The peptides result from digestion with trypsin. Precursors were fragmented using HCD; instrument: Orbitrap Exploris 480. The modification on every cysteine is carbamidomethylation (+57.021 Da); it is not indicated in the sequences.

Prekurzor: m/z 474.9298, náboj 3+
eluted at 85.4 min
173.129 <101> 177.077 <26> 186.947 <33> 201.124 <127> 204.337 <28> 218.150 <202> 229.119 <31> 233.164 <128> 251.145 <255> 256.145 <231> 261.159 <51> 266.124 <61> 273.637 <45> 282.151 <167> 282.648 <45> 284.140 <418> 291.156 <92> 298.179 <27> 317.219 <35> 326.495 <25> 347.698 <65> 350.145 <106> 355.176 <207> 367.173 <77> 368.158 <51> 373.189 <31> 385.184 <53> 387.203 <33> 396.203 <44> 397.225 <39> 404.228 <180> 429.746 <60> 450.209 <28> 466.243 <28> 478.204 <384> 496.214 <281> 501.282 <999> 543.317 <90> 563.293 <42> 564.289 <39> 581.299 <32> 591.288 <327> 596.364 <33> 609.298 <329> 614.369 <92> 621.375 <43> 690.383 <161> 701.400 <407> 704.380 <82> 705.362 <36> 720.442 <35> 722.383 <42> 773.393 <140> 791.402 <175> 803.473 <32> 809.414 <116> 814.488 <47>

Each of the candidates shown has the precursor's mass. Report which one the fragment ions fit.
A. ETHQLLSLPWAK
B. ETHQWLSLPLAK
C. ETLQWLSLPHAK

Answer: A
The b and y ions that match come to 12 for A, 3 for B and 1 for C.

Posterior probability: 99%
Peaks accounted for:
y2: 218.150
y3: 404.228
y4: 501.282
y4(2+): 251.145
y5: 614.369
y6: 701.400
y7: 814.488
b3: 368.158
b4: 496.214
b5: 609.298
b6: 722.383
b7: 809.414
y2-NH3: 201.124
y3-NH3: 387.203
b3-H2O: 350.145
b4-H2O: 478.204
b5-H2O: 591.288
b6-H2O: 704.380
b6-NH3: 705.362
b7-H2O: 791.402
b7-H2O(2+): 396.203
int(PW-CO): 256.145
int(HQ): 266.124
int(PW): 284.140
int(SLP): 298.179
int(PWA): 355.176
int(THQ): 367.173
int(LPW): 397.225